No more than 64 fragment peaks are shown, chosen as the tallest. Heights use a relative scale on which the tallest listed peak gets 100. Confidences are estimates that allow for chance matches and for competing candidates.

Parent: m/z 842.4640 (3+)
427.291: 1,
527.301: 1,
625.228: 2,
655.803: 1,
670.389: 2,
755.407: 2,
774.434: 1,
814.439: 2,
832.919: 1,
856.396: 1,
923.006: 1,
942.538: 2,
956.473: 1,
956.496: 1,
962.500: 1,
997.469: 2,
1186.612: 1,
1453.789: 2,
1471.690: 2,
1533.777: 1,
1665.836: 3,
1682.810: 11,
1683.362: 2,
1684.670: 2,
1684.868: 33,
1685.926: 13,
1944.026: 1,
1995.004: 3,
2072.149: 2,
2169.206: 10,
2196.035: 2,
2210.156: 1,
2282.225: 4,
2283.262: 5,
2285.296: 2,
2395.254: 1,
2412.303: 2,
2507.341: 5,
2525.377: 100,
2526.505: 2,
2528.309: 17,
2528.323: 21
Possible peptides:
1. IENPKVYNLDINGLKNALSNAPK (prob. 0.90)
Modified residues: none
Formula: C112H185N31O35
Calculated monoisotopic mass: 2524.3649 Da
Explained intensity: 49%
Backbone bonds with an ion: 10 of 22
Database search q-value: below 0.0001
Precursor neutral mass: 2524.370 Da
Residues the ladder does not order: Y7-D10, I11-L14, N16-A21, P22-K23
Annotation: 814.44 -> y(8) | 942.54 -> y(9) | 670.39 -> y(13)++ | 923.01 -> y(17)++ | 1944.03 -> y(18) | 2072.15 -> y(19) | 2169.21 -> y(20) | 2283.26 -> y(21) | 2412.30 -> y(22) | 1186.61 -> b(10) | 2282.23 -> b(21) | 2395.25 -> y(22)-NH3 | 2525.38 -> p

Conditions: Material from Chryseobacterium nematophagum was analysed. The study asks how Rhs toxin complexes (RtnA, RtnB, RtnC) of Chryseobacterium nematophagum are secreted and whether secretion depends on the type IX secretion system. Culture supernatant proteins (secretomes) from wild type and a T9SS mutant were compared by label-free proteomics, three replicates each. Recorded for this sample: material: culture supernatant (secreted proteins); genotype: wild type; time: overnight culture; extract: TCA precipitation. Digestion protease: trypsin. Mass spectrometer: timsTOF HT.